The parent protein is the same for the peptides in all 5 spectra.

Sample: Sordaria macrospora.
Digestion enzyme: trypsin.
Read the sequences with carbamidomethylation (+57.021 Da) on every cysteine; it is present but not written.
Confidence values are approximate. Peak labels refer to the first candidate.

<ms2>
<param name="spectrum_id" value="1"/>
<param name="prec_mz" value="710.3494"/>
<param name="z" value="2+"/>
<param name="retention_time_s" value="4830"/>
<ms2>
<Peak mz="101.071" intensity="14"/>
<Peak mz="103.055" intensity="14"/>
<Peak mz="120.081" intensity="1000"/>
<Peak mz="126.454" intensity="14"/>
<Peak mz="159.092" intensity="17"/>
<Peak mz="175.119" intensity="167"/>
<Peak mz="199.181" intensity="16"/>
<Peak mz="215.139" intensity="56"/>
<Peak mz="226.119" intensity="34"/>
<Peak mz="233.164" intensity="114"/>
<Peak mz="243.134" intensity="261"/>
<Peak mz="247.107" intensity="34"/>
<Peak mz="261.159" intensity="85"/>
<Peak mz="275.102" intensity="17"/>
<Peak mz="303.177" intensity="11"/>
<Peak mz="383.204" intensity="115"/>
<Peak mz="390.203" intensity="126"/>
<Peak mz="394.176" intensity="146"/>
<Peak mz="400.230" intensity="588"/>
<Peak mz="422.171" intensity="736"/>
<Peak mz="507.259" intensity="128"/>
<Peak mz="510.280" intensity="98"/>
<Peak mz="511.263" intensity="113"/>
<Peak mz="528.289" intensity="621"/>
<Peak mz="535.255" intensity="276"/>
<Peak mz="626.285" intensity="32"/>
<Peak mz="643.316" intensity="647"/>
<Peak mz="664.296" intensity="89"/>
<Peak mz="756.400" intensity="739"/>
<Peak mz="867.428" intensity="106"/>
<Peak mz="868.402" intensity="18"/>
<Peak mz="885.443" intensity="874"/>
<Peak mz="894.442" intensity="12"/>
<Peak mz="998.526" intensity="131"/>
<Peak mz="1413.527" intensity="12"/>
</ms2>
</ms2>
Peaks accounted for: 120.081 is imm(F); 885.443 is y7; 756.400 is y6; 422.171 is b3; 643.316 is y5; 528.289 is y4; 400.230 is y3; 535.255 is b4; 243.134 is int(LE); 175.119 is y1; 394.176 is a3; 998.526 is y8; 507.259 is a4; 390.203 is int(FLE); 383.204 is y3-NH3; 233.164 is int(FL-CO); 511.263 is y4-NH3; 867.428 is y7-H2O; 510.280 is y4-H2O; 664.296 is b5; 261.159 is int(FL); 215.139 is int(LE-CO); 247.107 is a2; 226.119 is int(QP); 626.285 is y5-NH3; 275.102 is b2; 101.071 is imm(Q); 303.177 is y2
Top candidate: [Gln->pyro-Glu]-QYFLEIDQPQR
Certainty: confident, 99%
Close rivals: nothing close

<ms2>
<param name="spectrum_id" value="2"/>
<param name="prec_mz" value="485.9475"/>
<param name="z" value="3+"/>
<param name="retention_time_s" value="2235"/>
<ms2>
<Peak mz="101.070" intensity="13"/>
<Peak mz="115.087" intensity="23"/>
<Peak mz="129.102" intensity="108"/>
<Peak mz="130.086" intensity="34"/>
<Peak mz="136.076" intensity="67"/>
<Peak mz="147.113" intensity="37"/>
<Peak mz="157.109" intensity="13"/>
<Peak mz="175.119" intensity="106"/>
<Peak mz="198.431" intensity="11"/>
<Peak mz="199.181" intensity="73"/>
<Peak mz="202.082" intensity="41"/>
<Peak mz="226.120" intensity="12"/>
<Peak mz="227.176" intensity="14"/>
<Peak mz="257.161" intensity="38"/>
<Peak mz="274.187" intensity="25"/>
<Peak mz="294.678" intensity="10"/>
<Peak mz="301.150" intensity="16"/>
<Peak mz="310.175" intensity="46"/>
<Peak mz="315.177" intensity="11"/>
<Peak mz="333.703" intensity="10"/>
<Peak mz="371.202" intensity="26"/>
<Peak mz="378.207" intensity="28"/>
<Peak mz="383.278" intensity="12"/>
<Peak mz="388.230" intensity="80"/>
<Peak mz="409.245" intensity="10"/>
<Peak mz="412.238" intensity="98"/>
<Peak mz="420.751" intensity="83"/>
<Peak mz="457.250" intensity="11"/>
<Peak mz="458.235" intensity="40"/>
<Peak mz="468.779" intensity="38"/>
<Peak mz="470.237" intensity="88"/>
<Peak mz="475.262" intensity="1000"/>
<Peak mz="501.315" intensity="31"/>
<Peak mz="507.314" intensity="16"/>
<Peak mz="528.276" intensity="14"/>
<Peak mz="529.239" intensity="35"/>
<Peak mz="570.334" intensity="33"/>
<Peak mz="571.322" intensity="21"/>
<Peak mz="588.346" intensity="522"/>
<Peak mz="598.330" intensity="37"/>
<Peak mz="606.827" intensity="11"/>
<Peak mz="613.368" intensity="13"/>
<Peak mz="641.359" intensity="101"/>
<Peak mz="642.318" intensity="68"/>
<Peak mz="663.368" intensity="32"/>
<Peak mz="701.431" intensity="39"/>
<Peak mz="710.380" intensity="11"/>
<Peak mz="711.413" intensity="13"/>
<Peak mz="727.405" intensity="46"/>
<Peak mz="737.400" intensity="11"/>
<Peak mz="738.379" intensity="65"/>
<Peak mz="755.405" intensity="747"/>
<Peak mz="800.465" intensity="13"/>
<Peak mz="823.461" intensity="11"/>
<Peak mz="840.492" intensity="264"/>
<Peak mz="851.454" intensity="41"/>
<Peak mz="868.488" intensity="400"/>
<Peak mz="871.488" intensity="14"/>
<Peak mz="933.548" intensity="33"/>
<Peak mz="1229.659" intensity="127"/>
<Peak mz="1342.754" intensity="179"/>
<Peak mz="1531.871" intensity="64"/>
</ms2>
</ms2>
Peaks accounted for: 475.262 is y4; 755.405 is b6; 588.346 is y5; 868.488 is b7; 840.492 is a7; 1342.754 is y11; 1229.659 is y10; 175.119 is y1; 641.359 is b5; 388.230 is y3; 199.181 is a2; 738.379 is b6-NH3; 727.405 is a6; 202.082 is int(SN); 851.454 is b7-NH3; 458.235 is y4-NH3; 701.431 is y6; 257.161 is y2-NH3; 529.239 is int(REEN); 570.334 is y5-H2O; 663.368 is y11-NH3 2+; 378.207 is b6 2+; 371.202 is y3-NH3; 274.187 is y2; 571.322 is y5-NH3; 301.150 is int(SNV); 528.276 is y9-H2O 2+; 227.176 is b2; 613.368 is a5; 157.109 is y1-H2O; 383.278 is b3; 737.400 is b6-H2O; 457.250 is y4-H2O; 294.678 is y5 2+
Top candidate: IIREENLLSNVR
Certainty: confident, 99%
Close rivals: nothing close

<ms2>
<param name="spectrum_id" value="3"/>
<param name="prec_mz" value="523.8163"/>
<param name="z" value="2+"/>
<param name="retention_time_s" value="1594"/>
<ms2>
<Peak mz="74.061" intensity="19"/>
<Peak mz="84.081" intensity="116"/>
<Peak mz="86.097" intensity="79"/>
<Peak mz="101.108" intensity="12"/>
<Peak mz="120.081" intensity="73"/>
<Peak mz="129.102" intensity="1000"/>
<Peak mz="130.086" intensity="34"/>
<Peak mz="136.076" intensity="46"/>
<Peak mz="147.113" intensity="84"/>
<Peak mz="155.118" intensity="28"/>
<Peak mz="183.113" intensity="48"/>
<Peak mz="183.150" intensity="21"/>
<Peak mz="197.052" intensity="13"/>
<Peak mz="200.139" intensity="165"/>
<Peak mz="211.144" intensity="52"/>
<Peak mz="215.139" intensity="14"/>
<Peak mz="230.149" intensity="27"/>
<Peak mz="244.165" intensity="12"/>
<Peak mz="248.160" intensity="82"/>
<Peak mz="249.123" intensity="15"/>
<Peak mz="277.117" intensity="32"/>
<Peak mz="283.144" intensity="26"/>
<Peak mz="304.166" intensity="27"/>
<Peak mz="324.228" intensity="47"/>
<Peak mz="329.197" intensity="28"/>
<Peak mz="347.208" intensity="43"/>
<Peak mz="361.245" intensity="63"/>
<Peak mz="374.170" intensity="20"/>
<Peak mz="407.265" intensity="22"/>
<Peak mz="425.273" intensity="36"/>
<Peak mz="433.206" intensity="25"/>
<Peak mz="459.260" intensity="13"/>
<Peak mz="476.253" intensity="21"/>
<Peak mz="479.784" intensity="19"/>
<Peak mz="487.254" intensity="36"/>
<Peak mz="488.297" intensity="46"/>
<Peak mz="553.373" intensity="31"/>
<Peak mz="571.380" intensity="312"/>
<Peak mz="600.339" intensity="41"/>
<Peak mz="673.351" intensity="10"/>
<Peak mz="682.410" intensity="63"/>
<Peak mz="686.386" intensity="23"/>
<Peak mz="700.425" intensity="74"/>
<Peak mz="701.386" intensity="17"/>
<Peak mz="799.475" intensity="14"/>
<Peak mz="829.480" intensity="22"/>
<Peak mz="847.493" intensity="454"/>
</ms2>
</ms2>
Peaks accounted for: 129.102 is y1-H2O; 847.493 is y7; 571.380 is y5; 200.139 is b2; 84.081 is imm(K-NH3); 147.113 is y1; 248.160 is y2; 86.097 is imm(L/I); 700.425 is y6; 120.081 is imm(F); 361.245 is y3; 682.410 is y6-H2O; 211.144 is int(PL); 183.113 is b2-NH3; 324.228 is int(PLL); 488.297 is y8 2+; 347.208 is b3; 487.254 is int(FEPL); 425.273 is int(PLLT); 130.086 is y1-NH3; 277.117 is int(FE); 553.373 is y5-H2O; 329.197 is b3-H2O; 230.149 is y2-H2O; 686.386 is b6; 829.480 is y7-H2O; 183.150 is int(PL-CO); 476.253 is b4; 374.170 is int(FEP); 74.061 is imm(T); 479.784 is y8-NH3 2+; 249.123 is int(FE-CO); 215.139 is int(LT); 799.475 is b7; 101.108 is imm(K)
Top candidate: AKFEPLLTK
Certainty: confident, 99%
Close rivals: nothing close

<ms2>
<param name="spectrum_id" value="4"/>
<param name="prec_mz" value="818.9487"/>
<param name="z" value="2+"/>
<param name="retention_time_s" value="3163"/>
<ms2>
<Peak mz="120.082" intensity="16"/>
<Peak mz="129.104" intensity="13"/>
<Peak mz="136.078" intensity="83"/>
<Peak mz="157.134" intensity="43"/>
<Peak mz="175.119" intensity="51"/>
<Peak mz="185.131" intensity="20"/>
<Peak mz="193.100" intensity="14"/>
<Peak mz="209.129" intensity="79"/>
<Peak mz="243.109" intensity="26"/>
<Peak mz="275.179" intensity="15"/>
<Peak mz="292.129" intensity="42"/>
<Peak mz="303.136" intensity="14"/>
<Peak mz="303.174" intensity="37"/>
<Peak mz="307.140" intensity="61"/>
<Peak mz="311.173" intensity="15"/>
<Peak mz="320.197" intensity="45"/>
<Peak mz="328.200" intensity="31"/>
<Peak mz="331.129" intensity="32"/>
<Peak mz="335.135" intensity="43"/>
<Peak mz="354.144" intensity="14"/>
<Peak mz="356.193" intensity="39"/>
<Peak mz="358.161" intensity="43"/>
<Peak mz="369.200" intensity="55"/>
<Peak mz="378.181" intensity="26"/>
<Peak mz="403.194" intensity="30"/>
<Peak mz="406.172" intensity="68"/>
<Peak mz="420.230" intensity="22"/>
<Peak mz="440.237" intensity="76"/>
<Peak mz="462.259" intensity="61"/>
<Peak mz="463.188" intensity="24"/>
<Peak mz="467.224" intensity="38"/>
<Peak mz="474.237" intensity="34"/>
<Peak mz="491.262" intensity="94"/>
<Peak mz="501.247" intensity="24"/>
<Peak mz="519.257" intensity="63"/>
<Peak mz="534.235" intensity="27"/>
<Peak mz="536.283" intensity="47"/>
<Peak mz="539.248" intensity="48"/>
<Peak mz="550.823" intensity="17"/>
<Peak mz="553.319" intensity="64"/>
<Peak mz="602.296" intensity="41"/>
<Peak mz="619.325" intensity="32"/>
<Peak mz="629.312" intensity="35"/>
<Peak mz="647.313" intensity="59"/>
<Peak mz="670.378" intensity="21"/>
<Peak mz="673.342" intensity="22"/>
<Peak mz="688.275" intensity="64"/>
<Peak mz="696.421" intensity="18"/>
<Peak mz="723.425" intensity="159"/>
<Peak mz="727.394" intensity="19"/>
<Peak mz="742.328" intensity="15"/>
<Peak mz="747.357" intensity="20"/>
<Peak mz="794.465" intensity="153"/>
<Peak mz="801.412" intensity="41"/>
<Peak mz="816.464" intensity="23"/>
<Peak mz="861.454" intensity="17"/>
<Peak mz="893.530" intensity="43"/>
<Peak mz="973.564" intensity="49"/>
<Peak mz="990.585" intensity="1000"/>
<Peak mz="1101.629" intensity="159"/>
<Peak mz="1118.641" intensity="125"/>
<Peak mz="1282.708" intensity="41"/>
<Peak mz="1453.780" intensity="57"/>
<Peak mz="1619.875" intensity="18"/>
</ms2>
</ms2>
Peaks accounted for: 990.585 is y10; 723.425 is y7; 1101.629 is y11-NH3; 794.465 is y8; 1118.641 is y11; 491.262 is a6; 136.078 is imm(Y); 440.237 is y4; 406.172 is int(GGYQ); 553.319 is y5; 519.257 is b6; 647.313 is b7; 369.200 is y3; 175.119 is y1; 973.564 is y10-NH3; 893.530 is y9; 157.134 is a2; 335.135 is int(GGGY); 292.129 is int(YQ); 356.193 is b5; 629.312 is b7-H2O; 328.200 is a5; 501.247 is b6-H2O; 185.131 is b2
Top candidate: ALGGGYQPVAGLLAGHR
Certainty: confident, 99%
Close rivals: nothing close

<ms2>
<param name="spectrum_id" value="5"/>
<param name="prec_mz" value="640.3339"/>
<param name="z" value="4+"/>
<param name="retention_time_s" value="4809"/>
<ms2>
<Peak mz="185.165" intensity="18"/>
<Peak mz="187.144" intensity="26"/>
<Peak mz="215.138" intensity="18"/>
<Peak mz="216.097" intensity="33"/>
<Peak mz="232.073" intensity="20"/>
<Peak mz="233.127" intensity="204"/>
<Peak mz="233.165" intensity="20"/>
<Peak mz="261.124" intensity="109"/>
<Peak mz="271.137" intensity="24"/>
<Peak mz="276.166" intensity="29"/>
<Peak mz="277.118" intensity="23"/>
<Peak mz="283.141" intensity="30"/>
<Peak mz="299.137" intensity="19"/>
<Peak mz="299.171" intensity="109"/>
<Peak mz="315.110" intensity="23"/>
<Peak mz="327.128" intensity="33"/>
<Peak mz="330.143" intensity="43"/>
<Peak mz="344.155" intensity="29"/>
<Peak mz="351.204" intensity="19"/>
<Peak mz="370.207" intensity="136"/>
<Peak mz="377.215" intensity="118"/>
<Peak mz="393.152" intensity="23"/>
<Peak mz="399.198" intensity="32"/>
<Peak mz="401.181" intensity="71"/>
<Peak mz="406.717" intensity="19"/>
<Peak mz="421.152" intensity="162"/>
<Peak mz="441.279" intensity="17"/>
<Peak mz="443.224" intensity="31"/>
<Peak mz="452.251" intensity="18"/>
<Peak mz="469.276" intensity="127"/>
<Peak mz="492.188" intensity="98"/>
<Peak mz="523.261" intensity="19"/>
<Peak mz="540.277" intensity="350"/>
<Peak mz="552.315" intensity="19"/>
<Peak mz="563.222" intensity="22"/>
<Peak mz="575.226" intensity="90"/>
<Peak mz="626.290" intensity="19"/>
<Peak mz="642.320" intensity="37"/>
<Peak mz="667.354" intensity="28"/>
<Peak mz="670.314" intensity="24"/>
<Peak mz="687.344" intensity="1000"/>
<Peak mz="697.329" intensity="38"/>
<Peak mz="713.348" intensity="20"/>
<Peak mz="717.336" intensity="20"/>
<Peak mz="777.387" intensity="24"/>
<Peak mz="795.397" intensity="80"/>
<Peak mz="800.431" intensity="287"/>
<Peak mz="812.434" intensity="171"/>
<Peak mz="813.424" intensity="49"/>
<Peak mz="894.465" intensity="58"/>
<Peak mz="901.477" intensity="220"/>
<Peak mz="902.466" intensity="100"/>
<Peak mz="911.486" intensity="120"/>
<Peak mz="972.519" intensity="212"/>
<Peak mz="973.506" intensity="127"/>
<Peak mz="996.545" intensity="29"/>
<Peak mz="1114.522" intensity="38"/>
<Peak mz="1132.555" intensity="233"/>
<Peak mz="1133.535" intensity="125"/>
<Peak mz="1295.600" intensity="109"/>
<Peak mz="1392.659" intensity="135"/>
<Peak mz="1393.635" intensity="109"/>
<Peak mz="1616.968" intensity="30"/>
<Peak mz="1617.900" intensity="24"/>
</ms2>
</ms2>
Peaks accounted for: 687.344 is y5; 540.277 is y4; 800.431 is y6; 1132.555 is y9; 901.477 is y7; 972.519 is y8; 233.127 is int(PY-CO); 812.434 is b8; 421.152 is int(PYC); 370.207 is b4; 1392.659 is y11; 469.276 is b5; 911.486 is b9; 377.215 is y3; 1295.600 is y10; 261.124 is int(PY); 299.171 is b3; 492.188 is int(APYC); 795.397 is b8-NH3; 894.465 is b9-NH3; 1114.522 is y9-H2O; 216.097 is int(TN); 443.224 is int(VTNQ); 344.155 is int(TNQ); 276.166 is y2; 187.144 is int(TI-CO); 670.314 is y5-NH3; 232.073 is int(CA); 552.315 is b6-H2O; 215.138 is int(TI); 452.251 is b5-NH3; 441.279 is a5
Top candidate: VAQAVTNQVLAAPYCATIFYTTR
Certainty: confident, 99%
Close rivals: nothing close

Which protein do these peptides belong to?
Aminotransferase (SMACR_01849, A0A8S9A0N3).

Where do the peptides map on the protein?
VAQAVTNQVLAAPYCATIFYTTR (71-93), QYFLEIDQPQR (132-142), AKFEPLLTK (170-178), ALGGGYQPVAGLLAGHR (291-307), IIREENLLSNVR (341-352).

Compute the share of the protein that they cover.
Sequence coverage is 15% (72 of 468 residues).